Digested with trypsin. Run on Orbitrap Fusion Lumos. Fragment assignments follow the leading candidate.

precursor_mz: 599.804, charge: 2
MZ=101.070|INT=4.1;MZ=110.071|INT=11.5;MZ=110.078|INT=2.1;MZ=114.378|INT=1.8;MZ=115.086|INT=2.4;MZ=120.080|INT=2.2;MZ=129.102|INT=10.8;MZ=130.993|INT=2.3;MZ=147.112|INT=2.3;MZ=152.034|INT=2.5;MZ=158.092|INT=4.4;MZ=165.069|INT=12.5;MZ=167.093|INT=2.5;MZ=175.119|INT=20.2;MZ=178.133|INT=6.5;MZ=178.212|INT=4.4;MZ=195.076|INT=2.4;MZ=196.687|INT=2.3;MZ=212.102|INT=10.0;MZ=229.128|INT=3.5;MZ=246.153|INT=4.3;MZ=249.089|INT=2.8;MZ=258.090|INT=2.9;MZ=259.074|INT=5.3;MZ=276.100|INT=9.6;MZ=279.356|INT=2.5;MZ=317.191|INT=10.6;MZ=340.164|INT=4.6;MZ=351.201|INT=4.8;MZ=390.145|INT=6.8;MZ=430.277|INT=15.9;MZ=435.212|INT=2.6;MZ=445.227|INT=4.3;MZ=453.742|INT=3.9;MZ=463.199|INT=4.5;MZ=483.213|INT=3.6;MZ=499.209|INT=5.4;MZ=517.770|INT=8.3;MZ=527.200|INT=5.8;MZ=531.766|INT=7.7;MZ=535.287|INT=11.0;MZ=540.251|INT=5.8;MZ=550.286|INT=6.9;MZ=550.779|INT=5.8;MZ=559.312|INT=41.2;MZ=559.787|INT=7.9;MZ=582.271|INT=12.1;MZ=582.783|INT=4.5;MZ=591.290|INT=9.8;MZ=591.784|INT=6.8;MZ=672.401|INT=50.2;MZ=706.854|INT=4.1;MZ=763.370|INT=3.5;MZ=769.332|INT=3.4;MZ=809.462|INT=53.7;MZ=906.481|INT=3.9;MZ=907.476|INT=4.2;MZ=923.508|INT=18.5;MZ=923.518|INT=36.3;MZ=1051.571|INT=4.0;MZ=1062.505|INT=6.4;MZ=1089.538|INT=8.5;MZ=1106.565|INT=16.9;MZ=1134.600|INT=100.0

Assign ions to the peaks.
101.07 → immonium Q
110.07 → immonium H
158.09 → y1-NH3
175.12 → y1
212.10 → b2-CH4SO
229.13 → y2-NH3
246.15 → y2
258.09 → b2-H2O
259.07 → b2-NH3
276.10 → b2
317.19 → y3
390.15 → b3
430.28 → y4
453.74 → y8-NH3^2
499.21 → a4
517.77 → y9-NH3^2
527.20 → b4
559.31 → y5
591.29 → p-NH3^2
672.40 → y6
769.33 → b6
809.46 → y7
906.48 → y8-NH3
923.51 → y8
1051.57 → y9

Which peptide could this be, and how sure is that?
M(+15.99)QNHLELAAR, 99%

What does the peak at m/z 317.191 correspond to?
m/z 317.191 is y3: the last 3 residues (AAR), charge 1+.

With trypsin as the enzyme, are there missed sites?
No missed cleavages.

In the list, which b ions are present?
b2, b3, b4 and b6.

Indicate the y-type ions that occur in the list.
y1, y2, y3, y4, y5, y6, y7, y8 and y9.